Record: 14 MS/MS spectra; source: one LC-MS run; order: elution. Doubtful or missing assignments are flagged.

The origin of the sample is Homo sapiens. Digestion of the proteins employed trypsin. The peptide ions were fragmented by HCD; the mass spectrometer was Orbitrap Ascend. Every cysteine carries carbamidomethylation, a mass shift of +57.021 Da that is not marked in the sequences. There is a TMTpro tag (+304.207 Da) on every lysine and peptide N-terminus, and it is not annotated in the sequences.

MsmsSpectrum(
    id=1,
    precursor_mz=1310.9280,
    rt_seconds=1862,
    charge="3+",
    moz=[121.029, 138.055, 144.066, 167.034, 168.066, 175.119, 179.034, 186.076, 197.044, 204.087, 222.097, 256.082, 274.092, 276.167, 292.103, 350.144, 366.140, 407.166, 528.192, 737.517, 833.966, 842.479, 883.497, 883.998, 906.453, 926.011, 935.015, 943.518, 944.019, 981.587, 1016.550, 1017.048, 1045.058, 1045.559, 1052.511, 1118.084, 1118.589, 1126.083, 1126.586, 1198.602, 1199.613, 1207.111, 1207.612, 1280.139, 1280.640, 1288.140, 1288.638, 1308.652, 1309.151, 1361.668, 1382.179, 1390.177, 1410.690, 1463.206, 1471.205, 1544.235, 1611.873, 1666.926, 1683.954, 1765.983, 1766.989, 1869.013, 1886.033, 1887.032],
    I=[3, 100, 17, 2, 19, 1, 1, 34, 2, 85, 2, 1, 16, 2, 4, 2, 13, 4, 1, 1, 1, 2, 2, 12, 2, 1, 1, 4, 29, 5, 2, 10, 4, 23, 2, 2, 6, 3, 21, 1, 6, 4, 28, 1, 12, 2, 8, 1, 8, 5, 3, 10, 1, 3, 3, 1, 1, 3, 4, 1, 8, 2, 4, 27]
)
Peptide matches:
1. KEDALNETR carrying about 2247 Da of N-glycan of unsettled composition [probable, 90%]
Observed mass: 3929.762 Da
Peak labels:
- HexNAc fragment oxonium, 138.055
- HexNAc fragment oxonium, 144.066
- HexNAc-2H2O oxonium, 168.066
- y1, 175.119
- HexNAc-H2O oxonium, 186.076
- HexNAc oxonium, 204.087
- NeuAc-H2O oxonium, 274.092
- y2, 276.167
- NeuAc oxonium, 292.103
- HexHexNAc oxonium, 366.140
- Hex2HexNAc oxonium, 528.192
- b1, 737.517
- Y0^2, 842.479
- Y1^2, 944.019
- b3, 981.587
- Y1+Fuc^2, 1017.048
- Y2^2, 1045.559
- Y2+Fuc^2, 1118.589
- Y3^2, 1126.586
- Y4^2, 1207.612
- Y5^2, 1288.638
- Y0, 1683.954
- Y1, 1887.032

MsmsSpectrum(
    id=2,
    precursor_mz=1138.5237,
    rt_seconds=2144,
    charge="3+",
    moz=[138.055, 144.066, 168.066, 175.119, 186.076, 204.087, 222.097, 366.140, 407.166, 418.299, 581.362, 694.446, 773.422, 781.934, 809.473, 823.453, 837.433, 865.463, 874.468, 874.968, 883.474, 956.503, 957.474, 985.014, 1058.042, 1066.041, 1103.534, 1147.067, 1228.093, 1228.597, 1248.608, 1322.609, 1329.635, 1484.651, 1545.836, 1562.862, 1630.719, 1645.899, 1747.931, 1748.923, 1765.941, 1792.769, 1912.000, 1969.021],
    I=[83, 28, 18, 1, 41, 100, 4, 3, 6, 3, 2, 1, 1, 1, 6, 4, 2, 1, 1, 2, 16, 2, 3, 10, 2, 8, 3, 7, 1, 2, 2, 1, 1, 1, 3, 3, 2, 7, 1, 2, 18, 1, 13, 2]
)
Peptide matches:
1. LYLDHNN(+1850.69)LTR [probable, 90%]
Modified residues: an N-glycan of composition HexNAc6Hex3Fuc1 on N7
Calculated mass: 3412.5463 Da
Precursor error: +0.9 ppm
Protein's organism: Homo sapiens
Observed mass: 3412.549 Da
Residues the ladder does not order: H5-T9
Peak labels:
- HexNAc fragment oxonium, 138.055
- HexNAc fragment oxonium, 144.066
- HexNAc-2H2O oxonium, 168.066
- y1, 175.119
- HexNAc-H2O oxonium, 186.076
- HexNAc oxonium, 204.087
- HexHexNAc oxonium, 366.140
- b1, 418.299
- b2, 581.362
- b3, 694.446
- Y0^2, 781.934
- b4, 809.473
- Y1^2, 883.474
- Y1+Fuc^2, 956.503
- Y2^2, 985.014
- Y2+Fuc^2, 1058.042
- Y3^2, 1066.041
- Y4^2, 1147.067
- Y5^2, 1228.093
- Y5^2 isotope, 1228.597
- Y0, 1562.862
- Y1, 1765.941
- Y1+Fuc, 1912.000
- Y2, 1969.021

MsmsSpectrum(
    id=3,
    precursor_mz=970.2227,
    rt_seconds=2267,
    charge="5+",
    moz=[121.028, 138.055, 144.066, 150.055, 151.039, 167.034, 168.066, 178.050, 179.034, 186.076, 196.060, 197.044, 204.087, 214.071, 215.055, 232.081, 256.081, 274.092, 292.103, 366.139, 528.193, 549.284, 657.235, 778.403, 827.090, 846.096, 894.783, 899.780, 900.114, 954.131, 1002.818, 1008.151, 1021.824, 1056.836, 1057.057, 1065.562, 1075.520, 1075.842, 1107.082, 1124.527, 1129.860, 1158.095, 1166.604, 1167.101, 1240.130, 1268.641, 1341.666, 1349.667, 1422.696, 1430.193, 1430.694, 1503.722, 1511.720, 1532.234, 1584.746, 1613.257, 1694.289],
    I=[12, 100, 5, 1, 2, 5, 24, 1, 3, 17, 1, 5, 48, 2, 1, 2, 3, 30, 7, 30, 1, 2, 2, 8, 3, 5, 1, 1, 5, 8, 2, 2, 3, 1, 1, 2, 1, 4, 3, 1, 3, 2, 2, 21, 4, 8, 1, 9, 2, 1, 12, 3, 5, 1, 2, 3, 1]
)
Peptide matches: no peptide assigned
Observed mass: 4846.077 Da

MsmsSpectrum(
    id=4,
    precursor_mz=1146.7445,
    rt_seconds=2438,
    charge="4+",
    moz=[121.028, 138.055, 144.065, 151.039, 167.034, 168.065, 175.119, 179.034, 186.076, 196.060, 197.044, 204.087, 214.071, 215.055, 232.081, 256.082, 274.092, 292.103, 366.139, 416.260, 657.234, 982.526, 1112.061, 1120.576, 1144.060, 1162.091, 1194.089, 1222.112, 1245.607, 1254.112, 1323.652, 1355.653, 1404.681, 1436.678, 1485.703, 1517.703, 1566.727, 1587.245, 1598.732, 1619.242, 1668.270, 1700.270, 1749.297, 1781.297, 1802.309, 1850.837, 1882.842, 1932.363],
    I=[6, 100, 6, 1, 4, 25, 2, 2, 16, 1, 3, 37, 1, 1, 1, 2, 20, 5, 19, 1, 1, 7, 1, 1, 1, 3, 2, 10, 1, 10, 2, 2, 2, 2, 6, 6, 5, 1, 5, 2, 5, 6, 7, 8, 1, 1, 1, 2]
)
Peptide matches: unknown
Observed mass: 4582.949 Da

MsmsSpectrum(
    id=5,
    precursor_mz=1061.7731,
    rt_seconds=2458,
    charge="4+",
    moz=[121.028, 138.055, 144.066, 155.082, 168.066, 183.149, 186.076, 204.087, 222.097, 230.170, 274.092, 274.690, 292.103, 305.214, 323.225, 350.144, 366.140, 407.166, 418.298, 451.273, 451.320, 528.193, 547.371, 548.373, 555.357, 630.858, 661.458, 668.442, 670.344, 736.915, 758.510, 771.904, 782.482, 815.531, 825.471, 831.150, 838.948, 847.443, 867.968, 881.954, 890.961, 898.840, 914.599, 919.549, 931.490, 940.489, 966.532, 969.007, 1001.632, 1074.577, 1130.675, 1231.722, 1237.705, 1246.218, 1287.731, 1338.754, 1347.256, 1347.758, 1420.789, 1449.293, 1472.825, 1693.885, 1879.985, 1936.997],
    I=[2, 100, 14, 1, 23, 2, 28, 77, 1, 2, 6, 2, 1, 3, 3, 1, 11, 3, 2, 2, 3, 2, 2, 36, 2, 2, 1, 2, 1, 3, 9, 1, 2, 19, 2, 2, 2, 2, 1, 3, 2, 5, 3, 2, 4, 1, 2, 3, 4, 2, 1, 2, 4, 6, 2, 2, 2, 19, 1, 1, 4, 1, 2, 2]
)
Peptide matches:
1. LHINHNNLTESVGPLPK carrying about 1753 Da of N-glycan of unsettled composition [probable, 90%]
Observed mass: 4243.063 Da
Peak labels:
- HexNAc fragment oxonium, 138.055
- HexNAc fragment oxonium, 144.066
- internal GP, 155.082
- HexNAc-2H2O oxonium, 168.066
- HexNAc-H2O oxonium, 186.076
- HexNAc oxonium, 204.087
- y2^2, 274.690
- whole tag, 305.214
- HexHexNAc oxonium, 366.140
- b1, 418.298
- b5-H2O^2, 451.273
- y1, 451.320
- Hex2HexNAc oxonium, 528.193
- y2, 548.373
- b2, 555.357
- b8^2, 630.858
- y3, 661.458
- b3, 668.442
- y4, 758.510
- b4, 782.482
- y5, 815.531
- Y0^3, 831.150
- b12^2, 838.948
- Y1^3, 898.840
- y6, 914.599
- b5, 919.549
- Y2^3, 966.532
- y7, 1001.632
- Y4^3, 1074.577
- y8, 1130.675
- y9, 1231.722
- Y0^2, 1246.218
- Y1^2, 1347.758
- Y1+Fuc^2, 1420.789
- Y2^2, 1449.293

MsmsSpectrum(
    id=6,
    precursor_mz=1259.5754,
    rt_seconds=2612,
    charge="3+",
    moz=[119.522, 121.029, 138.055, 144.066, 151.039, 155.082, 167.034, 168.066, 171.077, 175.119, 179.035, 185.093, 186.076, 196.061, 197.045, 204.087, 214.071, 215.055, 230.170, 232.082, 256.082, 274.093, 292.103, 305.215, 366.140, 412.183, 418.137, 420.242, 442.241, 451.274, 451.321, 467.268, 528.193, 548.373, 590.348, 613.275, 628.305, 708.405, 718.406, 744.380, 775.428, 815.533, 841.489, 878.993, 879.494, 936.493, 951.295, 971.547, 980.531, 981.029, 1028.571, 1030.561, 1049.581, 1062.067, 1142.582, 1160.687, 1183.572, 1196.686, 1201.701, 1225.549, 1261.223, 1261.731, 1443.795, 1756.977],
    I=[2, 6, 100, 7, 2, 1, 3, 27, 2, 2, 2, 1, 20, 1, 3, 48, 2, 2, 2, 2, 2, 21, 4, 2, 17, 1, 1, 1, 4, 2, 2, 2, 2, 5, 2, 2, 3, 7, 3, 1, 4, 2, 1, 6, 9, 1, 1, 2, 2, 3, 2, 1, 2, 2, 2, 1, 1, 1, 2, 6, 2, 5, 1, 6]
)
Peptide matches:
1. GGNVTLPCK, glycosylated (about 2223 Da of glycan, composition uncertain) [probable, 90%]
Observed mass: 3775.704 Da
Peak labels:
- HexNAc fragment oxonium, 138.055
- HexNAc fragment oxonium, 144.066
- HexNAc-2H2O oxonium, 168.066
- HexNAc-H2O oxonium, 186.076
- HexNAc oxonium, 204.087
- whole tag, 305.215
- HexHexNAc oxonium, 366.140
- y1, 451.321
- Hex2HexNAc oxonium, 528.193
- y3, 708.405
- Y1^2, 878.993
- Y1^2 isotope, 879.494
- Y2^2, 980.531
- Y2^2 isotope, 981.029
- Y4^2, 1142.582
- Y1, 1756.977

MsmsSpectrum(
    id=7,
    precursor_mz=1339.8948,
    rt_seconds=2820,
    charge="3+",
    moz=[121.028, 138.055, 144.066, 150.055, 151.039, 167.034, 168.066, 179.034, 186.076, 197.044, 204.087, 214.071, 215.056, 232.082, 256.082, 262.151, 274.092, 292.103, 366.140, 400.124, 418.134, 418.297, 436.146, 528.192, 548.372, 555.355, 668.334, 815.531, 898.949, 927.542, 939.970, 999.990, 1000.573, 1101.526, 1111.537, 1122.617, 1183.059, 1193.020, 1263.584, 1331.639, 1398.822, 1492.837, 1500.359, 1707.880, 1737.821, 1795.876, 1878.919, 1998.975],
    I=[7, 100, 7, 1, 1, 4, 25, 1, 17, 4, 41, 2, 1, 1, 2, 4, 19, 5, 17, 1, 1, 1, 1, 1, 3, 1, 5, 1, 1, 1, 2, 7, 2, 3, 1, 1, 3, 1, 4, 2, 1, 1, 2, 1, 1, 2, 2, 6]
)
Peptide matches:
1. FENQTGFPPPDSR, glycosylated (about 2222 Da of glycan, composition uncertain) [probable, 90%]
Observed mass: 4016.663 Da
Peak labels:
- HexNAc fragment oxonium, 138.055
- HexNAc fragment oxonium, 144.066
- HexNAc-2H2O oxonium, 168.066
- HexNAc-H2O oxonium, 186.076
- HexNAc oxonium, 204.087
- y2, 262.151
- NeuAc-H2O oxonium, 274.092
- NeuAc oxonium, 292.103
- HexHexNAc oxonium, 366.140
- Hex2HexNAc oxonium, 528.192
- y6, 668.334
- Y1^2, 999.990
- y10, 1101.526
- b7-NH3, 1111.537
- Y4^2, 1263.584
- Y0, 1795.876
- Y1, 1998.975

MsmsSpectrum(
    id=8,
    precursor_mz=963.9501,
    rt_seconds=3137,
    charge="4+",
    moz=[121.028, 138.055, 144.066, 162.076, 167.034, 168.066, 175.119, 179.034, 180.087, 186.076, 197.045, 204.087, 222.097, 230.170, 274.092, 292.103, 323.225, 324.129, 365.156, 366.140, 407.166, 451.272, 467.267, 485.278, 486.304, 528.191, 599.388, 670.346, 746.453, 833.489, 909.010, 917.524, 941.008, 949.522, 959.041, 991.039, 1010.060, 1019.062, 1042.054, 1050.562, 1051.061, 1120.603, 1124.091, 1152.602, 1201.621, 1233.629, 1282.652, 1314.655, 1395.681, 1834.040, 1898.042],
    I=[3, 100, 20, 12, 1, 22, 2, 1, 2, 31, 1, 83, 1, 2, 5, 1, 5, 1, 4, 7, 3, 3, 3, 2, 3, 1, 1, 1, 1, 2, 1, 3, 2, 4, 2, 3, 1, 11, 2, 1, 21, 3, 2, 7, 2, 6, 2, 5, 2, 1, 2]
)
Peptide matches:
1. M(+15.99)IENGSLSFLPTLR, glycosylated (about 1955 Da of glycan, composition uncertain) [probable, 90%]
Observed mass: 3851.771 Da
Peak labels:
- HexNAc fragment oxonium, 138.055
- HexNAc fragment oxonium, 144.066
- HexNAc-2H2O oxonium, 168.066
- y1, 175.119
- HexNAc-H2O oxonium, 186.076
- HexNAc oxonium, 204.087
- NeuAc-H2O oxonium, 274.092
- NeuAc oxonium, 292.103
- HexHexNAc oxonium, 366.140
- y4, 486.304
- Hex2HexNAc oxonium, 528.191
- y5, 599.388
- y6, 746.453
- y7, 833.489
- Y0^2, 949.522
- Y1^2, 1051.061
- Y3^2, 1233.629
- Y4^2, 1314.655
- Y5^2, 1395.681
- Y0, 1898.042

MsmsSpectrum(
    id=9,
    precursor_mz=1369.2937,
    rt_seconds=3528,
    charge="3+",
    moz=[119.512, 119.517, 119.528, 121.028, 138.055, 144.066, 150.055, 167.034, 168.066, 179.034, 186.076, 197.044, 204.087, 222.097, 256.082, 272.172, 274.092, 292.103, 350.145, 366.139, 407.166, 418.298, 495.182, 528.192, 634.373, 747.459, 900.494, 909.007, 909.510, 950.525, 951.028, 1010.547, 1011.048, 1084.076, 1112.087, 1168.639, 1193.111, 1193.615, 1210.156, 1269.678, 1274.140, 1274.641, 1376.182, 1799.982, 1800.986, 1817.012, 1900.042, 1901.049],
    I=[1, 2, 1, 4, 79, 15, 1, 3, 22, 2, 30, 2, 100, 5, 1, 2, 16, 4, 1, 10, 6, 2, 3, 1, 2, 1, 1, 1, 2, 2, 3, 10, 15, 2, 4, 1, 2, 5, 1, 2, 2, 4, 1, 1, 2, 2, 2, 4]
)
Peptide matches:
1. ITDIENGSLANIPR with an N-glycan of about 2288 Da, composition not settled, taking the precursor as the M+1 isotope peak [probable, 90%]
Observed mass: 4104.859 Da
Peak labels:
- HexNAc fragment oxonium, 138.055
- HexNAc fragment oxonium, 144.066
- HexNAc-2H2O oxonium, 168.066
- HexNAc-H2O oxonium, 186.076
- HexNAc oxonium, 204.087
- y2, 272.172
- NeuAc-H2O oxonium, 274.092
- NeuAc oxonium, 292.103
- HexHexNAc oxonium, 366.139
- b1, 418.298
- Hex2HexNAc oxonium, 528.192
- b3, 634.373
- b4, 747.459
- Y0^2, 909.007
- Y0^2 isotope, 909.510
- Y1^2, 1010.547
- Y1^2 isotope, 1011.048
- Y2^2, 1112.087
- Y3^2, 1193.111
- Y4^2, 1274.140
- Y4^2 isotope, 1274.641
- Y0, 1817.012

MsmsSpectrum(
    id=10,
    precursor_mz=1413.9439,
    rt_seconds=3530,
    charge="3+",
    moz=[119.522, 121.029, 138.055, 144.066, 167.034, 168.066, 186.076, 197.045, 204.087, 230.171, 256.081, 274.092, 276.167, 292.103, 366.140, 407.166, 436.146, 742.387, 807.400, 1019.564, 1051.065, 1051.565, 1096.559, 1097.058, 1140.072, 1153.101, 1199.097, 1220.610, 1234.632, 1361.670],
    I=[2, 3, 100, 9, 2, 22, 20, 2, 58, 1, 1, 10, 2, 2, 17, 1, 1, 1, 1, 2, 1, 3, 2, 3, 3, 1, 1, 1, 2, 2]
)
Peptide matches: unidentified
Observed mass: 4238.810 Da

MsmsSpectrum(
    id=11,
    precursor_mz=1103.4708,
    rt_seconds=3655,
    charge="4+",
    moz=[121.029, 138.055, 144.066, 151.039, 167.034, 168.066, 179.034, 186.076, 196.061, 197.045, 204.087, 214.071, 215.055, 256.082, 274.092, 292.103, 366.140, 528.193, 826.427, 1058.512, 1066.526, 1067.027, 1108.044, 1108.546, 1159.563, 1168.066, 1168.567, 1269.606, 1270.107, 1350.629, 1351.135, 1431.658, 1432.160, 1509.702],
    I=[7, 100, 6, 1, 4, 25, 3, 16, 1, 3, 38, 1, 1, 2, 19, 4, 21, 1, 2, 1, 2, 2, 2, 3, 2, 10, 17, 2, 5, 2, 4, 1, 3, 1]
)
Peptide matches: unidentified
Observed mass: 4409.854 Da

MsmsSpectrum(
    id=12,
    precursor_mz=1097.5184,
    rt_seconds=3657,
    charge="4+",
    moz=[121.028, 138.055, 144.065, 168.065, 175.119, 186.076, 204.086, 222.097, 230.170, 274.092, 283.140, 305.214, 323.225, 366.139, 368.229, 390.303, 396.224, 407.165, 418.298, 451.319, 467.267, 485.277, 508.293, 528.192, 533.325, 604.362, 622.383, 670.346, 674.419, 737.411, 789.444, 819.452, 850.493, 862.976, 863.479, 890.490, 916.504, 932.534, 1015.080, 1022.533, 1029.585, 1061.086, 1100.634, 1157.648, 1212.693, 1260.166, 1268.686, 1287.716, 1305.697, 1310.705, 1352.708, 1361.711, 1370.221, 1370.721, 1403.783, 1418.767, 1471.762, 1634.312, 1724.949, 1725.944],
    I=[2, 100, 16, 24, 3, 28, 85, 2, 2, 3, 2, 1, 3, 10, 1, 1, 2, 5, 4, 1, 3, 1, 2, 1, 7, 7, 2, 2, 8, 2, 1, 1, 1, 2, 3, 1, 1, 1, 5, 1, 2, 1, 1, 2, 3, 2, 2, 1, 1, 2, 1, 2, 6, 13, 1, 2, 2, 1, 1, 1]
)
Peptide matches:
1. LDAPTNLQFVNETDSTVLVR plus an N-glycan near 1851 Da; its composition is open [probable, 90%]
Observed mass: 4386.044 Da
Peak labels:
- HexNAc fragment oxonium, 138.055
- HexNAc fragment oxonium, 144.065
- HexNAc-2H2O oxonium, 168.065
- y1, 175.119
- HexNAc-H2O oxonium, 186.076
- HexNAc oxonium, 204.086
- whole tag, 305.214
- HexHexNAc oxonium, 366.139
- a1, 390.303
- b1, 418.298
- Hex2HexNAc oxonium, 528.192
- b2, 533.325
- b3, 604.362
- y6, 674.419
- y7, 789.444
- y8, 890.490
- b6, 916.504
- b7, 1029.585
- b8, 1157.648
- Y0^2, 1268.686
- y12-H2O, 1361.711
- Y1^2, 1370.221
- Y1^2 isotope, 1370.721
- b10, 1403.783
- Y2^2, 1471.762

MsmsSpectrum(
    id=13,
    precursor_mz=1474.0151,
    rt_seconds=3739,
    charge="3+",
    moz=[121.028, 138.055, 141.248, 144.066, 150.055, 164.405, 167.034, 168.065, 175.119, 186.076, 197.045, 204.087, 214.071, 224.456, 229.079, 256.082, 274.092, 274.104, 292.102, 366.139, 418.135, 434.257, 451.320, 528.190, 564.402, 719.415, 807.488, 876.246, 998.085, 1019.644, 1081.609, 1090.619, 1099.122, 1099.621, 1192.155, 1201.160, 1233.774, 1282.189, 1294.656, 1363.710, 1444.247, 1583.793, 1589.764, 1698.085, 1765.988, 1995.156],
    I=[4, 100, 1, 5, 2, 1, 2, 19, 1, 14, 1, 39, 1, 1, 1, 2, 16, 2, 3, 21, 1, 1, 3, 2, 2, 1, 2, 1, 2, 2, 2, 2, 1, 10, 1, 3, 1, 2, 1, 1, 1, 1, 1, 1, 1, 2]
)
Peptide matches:
1. EVNDTLLVNELK, glycosylated (about 2425 Da of glycan, composition uncertain) [probable, 90%]
Observed mass: 4419.023 Da
Peak labels:
- HexNAc fragment oxonium, 138.055
- HexNAc fragment oxonium, 144.066
- HexNAc-2H2O oxonium, 168.065
- HexNAc-H2O oxonium, 186.076
- HexNAc oxonium, 204.087
- NeuAc-H2O oxonium, 274.092
- NeuAc oxonium, 292.102
- HexHexNAc oxonium, 366.139
- b1, 434.257
- y1, 451.320
- Hex2HexNAc oxonium, 528.190
- y2, 564.402
- y4, 807.488
- Y0^2, 998.085
- y6, 1019.644
- Y1^2, 1099.621
- Y2^2, 1201.160
- y8, 1233.774
- Y3^2, 1282.189
- Y5^2, 1444.247
- Y0, 1995.156

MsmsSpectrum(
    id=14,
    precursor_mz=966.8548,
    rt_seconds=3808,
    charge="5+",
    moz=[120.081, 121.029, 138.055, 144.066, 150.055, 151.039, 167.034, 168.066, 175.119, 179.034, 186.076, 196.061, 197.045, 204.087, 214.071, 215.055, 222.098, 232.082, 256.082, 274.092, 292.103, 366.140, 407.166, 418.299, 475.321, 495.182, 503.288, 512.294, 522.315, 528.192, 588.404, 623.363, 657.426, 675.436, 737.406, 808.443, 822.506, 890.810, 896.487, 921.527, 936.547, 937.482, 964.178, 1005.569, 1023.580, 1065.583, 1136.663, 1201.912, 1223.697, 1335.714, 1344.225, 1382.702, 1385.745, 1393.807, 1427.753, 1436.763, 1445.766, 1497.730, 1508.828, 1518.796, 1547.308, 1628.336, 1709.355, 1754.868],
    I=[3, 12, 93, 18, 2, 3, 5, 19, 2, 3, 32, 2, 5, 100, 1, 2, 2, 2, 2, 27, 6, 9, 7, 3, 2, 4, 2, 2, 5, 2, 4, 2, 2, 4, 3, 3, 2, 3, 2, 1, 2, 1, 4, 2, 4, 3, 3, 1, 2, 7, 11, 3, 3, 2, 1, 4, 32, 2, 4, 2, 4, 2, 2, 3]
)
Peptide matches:
1. LGLSFNSISAVDN(+2141.79)GSLANTPHLR with an M+1 precursor [probable, 90%]
Modified residues: an N-glycan of composition HexNAc6Hex3Fuc1NeuAc1 on N13
Calculated mass: 4828.2244 Da
Protein's organism: Homo sapiens
Observed mass: 4829.238 Da (M+1 peak)
Residues the ladder does not order: A10-V11, G14-S15, P20-L22
Peak labels:
- imm. F, 120.081
- HexNAc fragment oxonium, 138.055
- HexNAc fragment oxonium, 144.066
- HexNAc-2H2O oxonium, 168.066
- y1, 175.119
- HexNAc-H2O oxonium, 186.076
- HexNAc oxonium, 204.087
- NeuAc-H2O oxonium, 274.092
- NeuAc oxonium, 292.103
- HexHexNAc oxonium, 366.140
- b1, 418.299
- b2, 475.321
- y4, 522.315
- Hex2HexNAc oxonium, 528.192
- b3, 588.404
- y5, 623.363
- b4-H2O, 657.426
- b4, 675.436
- y6, 737.406
- y7, 808.443
- b5, 822.506
- Y0^3, 896.487
- y8, 921.527
- b6, 936.547
- Y1^3, 964.178
- b7-H2O, 1005.569
- b7, 1023.580
- y10, 1065.583
- b8, 1136.663
- b9, 1223.697
- Y0^2, 1344.225
- b11, 1393.807
- Y1^2, 1445.766
- b12, 1508.828
- Y1+Fuc^2, 1518.796
- Y2^2, 1547.308
- Y3^2, 1628.336
- Y4^2, 1709.355